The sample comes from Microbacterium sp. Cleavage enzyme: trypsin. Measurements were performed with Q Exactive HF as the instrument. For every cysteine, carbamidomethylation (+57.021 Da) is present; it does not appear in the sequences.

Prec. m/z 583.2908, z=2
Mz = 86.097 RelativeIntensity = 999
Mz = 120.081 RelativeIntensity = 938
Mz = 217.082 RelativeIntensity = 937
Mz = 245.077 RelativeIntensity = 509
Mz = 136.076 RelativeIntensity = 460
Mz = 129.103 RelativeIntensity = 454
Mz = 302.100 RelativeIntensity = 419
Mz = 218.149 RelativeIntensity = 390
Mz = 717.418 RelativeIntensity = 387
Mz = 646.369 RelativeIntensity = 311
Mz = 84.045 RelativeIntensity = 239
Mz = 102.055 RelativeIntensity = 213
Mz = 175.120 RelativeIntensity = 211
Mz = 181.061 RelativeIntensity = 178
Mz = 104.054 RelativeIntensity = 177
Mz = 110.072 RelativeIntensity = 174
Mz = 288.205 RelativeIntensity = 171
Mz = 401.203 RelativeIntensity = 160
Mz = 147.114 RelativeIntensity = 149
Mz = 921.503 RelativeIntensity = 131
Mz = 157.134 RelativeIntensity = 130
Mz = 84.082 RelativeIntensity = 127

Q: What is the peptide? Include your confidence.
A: {"DEGFATDIVAK": "confident"}

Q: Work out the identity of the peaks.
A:
imm. E-H2O: 84.045
imm. K-NH3: 84.082
imm. L/I: 86.097
imm. E: 102.055
imm. F: 120.081
y1-H2O: 129.103
y1: 147.114
a2: 217.082
y2: 218.149
b2: 245.077
b3: 302.100
internal-ATDI: 401.203
y6: 646.369
y7: 717.418
y9: 921.503

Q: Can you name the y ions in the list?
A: y1, y2, y6, y7 and y9.

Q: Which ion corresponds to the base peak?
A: Peak at m/z 86.097, assigned imm. L/I: the immonium ion of leucine or isoleucine.